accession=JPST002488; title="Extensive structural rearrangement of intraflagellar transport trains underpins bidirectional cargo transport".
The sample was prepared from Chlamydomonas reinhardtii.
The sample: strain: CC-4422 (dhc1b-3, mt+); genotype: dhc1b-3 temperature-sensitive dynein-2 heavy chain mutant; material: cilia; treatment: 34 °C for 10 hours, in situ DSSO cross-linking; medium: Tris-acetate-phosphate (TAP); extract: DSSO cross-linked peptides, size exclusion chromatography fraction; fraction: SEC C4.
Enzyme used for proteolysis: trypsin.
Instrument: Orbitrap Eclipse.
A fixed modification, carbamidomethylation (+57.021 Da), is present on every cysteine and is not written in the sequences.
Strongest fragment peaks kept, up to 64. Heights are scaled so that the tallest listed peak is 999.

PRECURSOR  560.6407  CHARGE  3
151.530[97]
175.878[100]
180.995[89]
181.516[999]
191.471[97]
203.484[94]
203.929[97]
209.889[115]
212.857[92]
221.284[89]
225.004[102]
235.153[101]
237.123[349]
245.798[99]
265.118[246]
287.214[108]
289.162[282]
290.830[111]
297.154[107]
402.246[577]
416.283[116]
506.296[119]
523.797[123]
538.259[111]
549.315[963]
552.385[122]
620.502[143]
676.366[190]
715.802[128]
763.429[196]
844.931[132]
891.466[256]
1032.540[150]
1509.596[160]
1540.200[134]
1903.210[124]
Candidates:
* TYVAQLLENVFLGGR 99%
Formula: C77H122N20O22 | Error: -2.4 ppm | Explained intensity: 42% | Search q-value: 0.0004 | Neutral mass: 1678.900 Da | Order taken from the database: T1-Y2, V3-L6, E8-N9, G13-R15
Fragment assignments:
151.530[97] <unassigned>
175.878[100] <unassigned>
180.995[89] <unassigned>
181.516[999] <unassigned>
191.471[97] <unassigned>
203.484[94] <unassigned>
203.929[97] <unassigned>
209.889[115] <unassigned>
212.857[92] <unassigned>
221.284[89] <unassigned>
225.004[102] <unassigned>
235.153[101] <unassigned>
237.123[349] <a2>
245.798[99] <unassigned>
265.118[246] <b2>
287.214[108] <unassigned>
289.162[282] <y3>
290.830[111] <unassigned>
297.154[107] <unassigned>
402.246[577] <y4>
416.283[116] <unassigned>
506.296[119] <unassigned>
523.797[123] <unassigned>
538.259[111] <unassigned>
549.315[963] <y5>
552.385[122] <unassigned>
620.502[143] <unassigned>
676.366[190] <b6>
715.802[128] <unassigned>
763.429[196] <unassigned>
844.931[132] <unassigned>
891.466[256] <y8>
1032.540[150] <b9>
1509.596[160] <unassigned>
1540.200[134] <unassigned>
1903.210[124] <unassigned>